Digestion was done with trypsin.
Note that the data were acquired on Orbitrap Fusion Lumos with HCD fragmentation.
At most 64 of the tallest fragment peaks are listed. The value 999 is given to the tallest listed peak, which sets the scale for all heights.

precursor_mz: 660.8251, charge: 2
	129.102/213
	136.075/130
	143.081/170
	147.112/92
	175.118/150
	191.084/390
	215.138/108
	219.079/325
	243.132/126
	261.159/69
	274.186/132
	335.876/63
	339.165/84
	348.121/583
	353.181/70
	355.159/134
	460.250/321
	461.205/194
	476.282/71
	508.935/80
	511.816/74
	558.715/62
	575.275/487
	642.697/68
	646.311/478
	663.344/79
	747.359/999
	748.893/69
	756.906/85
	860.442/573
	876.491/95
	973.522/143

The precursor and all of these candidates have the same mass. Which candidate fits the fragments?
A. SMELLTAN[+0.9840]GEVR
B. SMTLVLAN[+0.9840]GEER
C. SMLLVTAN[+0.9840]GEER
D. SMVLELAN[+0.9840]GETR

A - SMELLTAN[+0.9840]GEVR. b and y ions matched: 11 for A, 2 for B, 2 for C and 2 for D.

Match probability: 0.99
Fragment assignments: 175.118: y1+, 191.084: a2+, 215.138: LT internal, 219.079: b2+, 243.132: EL internal, 274.186: y2+, 348.121: b3+, 460.250: y4+, 461.205: b4+, 575.275: y5+, 646.311: y6+, 747.359: y7+, 860.442: y8+, 973.522: y9+